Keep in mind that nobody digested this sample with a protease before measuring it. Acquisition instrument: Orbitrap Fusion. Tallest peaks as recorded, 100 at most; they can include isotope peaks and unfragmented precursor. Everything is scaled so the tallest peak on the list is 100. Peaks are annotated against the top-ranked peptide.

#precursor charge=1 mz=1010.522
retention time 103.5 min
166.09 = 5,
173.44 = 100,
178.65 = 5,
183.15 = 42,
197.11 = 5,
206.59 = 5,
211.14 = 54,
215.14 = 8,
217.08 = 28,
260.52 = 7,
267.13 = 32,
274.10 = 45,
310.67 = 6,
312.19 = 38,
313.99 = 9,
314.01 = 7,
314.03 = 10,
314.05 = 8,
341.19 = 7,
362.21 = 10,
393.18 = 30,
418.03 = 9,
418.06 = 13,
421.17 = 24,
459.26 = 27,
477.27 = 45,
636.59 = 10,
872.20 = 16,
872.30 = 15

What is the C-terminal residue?
Phenylalanine, F.

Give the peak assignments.
166.09 y1, 267.13 y2, 477.27 y4, 217.08 b2, 274.10 b3, 421.17 b4, 362.21 y3-H2O, 459.26 y4-H2O, 393.18 a4, 312.19 internal PLT

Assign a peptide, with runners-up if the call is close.
SEGFIPLTF - 0.99

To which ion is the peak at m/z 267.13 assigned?
At m/z 267.13 the ion is y2, which denotes the last 2 residues (TF), charge 1+.

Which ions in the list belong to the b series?
b2, b3 and b4.